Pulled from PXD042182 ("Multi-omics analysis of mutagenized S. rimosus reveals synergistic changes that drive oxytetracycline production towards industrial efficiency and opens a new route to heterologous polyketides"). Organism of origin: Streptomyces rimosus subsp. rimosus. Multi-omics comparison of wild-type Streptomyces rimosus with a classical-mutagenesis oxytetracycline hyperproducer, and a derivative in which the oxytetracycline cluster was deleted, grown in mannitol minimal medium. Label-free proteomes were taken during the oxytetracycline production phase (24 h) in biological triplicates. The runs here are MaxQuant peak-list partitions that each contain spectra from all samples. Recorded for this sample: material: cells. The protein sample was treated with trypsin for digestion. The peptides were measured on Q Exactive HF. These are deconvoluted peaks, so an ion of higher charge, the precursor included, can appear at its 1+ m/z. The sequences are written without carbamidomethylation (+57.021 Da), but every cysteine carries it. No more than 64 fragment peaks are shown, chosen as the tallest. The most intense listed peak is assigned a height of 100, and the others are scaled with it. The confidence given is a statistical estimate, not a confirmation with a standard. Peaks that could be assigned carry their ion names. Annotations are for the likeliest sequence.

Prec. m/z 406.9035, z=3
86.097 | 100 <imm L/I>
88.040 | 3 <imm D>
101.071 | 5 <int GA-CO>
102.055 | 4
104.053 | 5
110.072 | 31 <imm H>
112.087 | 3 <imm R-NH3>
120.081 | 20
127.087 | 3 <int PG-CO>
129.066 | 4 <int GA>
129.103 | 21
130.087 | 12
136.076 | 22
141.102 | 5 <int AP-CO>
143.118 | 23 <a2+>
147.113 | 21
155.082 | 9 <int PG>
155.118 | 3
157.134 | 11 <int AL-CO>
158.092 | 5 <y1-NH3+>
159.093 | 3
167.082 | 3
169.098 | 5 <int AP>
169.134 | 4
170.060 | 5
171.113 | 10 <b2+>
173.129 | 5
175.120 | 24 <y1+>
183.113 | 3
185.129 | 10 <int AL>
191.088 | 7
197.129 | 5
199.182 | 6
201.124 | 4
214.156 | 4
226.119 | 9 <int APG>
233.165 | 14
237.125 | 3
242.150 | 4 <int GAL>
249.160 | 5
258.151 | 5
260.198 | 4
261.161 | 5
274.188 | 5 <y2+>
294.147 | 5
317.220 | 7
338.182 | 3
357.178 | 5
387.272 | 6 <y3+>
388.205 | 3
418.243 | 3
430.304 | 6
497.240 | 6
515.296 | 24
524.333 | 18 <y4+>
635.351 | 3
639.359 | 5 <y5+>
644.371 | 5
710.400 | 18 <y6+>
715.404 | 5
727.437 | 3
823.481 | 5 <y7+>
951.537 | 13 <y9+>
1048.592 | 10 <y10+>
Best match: VAPGALADHLVR (prob. 0.99)
Modifications: none | Mass error: +0.5 ppm | Explained intensity: 56% | Cleavages seen: 9 of 11 | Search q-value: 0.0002 | Protein match: Molecular chaperone Hsp90 (SRIMR7_16025, A0ABY3Z5E6) | Organism: Streptomyces rimosus